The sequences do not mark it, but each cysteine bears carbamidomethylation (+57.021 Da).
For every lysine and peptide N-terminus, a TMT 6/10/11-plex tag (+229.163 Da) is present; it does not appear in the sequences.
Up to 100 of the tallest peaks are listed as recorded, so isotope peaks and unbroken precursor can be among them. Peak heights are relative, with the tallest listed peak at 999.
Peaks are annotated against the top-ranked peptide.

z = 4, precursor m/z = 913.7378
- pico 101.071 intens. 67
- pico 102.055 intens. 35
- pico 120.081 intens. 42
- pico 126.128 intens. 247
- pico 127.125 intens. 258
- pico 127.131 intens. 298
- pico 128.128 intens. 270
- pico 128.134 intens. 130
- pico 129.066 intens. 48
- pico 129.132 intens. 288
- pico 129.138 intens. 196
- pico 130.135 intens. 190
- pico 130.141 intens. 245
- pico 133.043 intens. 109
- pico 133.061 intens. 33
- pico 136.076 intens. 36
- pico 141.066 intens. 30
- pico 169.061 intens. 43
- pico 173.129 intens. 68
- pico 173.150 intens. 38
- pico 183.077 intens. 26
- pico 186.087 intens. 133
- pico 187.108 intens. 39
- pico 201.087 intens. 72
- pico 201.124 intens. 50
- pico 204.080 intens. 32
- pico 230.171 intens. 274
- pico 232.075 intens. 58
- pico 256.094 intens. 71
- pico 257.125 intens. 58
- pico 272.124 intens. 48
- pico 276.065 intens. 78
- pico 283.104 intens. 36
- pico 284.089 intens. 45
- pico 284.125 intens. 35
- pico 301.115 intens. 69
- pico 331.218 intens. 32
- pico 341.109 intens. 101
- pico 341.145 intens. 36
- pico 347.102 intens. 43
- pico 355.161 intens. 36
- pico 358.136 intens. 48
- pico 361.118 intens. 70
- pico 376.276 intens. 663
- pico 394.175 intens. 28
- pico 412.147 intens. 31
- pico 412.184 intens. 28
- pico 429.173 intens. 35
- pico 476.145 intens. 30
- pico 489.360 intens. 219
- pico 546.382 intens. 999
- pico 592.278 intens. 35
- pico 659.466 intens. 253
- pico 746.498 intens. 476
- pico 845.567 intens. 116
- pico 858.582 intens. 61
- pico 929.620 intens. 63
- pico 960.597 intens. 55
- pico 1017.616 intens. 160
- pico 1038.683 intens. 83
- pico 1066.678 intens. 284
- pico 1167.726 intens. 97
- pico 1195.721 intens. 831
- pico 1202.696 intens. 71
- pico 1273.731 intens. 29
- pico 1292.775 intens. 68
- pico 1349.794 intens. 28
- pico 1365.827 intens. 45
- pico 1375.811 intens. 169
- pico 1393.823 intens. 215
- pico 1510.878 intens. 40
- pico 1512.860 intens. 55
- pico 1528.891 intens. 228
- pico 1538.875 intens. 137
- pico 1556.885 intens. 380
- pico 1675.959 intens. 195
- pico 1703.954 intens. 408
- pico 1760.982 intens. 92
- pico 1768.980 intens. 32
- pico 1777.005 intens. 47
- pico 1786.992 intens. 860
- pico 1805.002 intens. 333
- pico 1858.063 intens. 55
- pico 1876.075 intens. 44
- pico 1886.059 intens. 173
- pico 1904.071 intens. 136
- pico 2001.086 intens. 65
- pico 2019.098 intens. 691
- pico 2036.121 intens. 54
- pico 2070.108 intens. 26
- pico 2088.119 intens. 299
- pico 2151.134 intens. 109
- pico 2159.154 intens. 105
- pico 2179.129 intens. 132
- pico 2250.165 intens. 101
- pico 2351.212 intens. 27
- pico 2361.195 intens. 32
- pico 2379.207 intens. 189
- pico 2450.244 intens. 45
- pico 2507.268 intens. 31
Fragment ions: 376.276 y1+ +K, 489.360 y2+ +I, 546.382 y3+ +G, 659.466 y4+ +I, 746.498 y5+ +S, 845.567 y6+ +V, 960.597 y7+ +D, 1017.616 y8+ +G, 1202.696 y10+ +GQ, 1273.731 y11+ +A, 331.218 b1+ +T, 858.582 b4+ +GLK, 929.620 b5+ +A, 1066.678 b6+ +H, 1195.721 b7+ +E, 1292.775 b8+ +P, 1393.823 b9+ +T, 1556.885 b10+ +Y, 1703.954 b11+ +F, 1805.002 b12+ +T, 1904.071 b13+ +V, 2019.098 b14+ +D, 2179.129 b15+ +C, 2250.165 b16+ +A, 2379.207 b17+ +E, 2450.244 b18+ +A, 2507.268 b19+ +G, 1375.811 b9-H2O+, 1538.875 b10-H2O+, 1786.992 b12-H2O+, 1886.059 b13-H2O+, 2001.086 b14-H2O+, 2361.195 b17-H2O+, 1038.683 a6+, 1167.726 a7+, 1365.827 a9+, 1528.891 a10+, 1675.959 a11+, 1777.005 a12+, 1876.075 a13+, 2151.134 a15+, 2351.212 a17+, 129.066 int. AG, 173.129 int. TV-CO, 183.077 int. AE-H2O, 186.087 int. GQ, 187.108 int. VS, 201.087 int. AE, 201.124 int. TV, 204.080 int. CA-CO, 232.075 int. CA, 257.125 int. AGQ, 272.124 int. AEA, 276.065 int. DC, 301.115 int. QGD, 347.102 int. DCA, 358.136 int. GQGD, 361.118 int. CAE, 476.145 int. DCAE, 101.071 immonium Q, 102.055 immonium E, 120.081 immonium F, 133.043 immonium C(cam), 136.076 immonium Y, 230.171 intact tag, 126.128 reporter, 127.125 reporter, 127.131 reporter, 128.128 reporter, 128.134 reporter, 129.132 reporter, 129.138 reporter, 130.135 reporter, 130.141 reporter
Suggested sequence: TGLKAHEPTYFTVDCAEAGQGDVSIGIK, almost certain
Mods: only the fixed ones
Elemental formula: C153[13C]12H262N37[15N]3O50S
Precursor mass error: -0.1 ppm
Matched intensity: 90%
Backbone bonds with an ion: 25 of 27
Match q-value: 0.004
Organism: Homo sapiens

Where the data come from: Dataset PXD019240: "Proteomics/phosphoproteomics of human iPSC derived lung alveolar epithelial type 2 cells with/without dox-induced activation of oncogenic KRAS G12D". The sample was prepared from Homo sapiens. Protease: trypsin. Spectrometer: Q Exactive HF-X. Charge deconvolution was applied to those fragments whose charge was readable.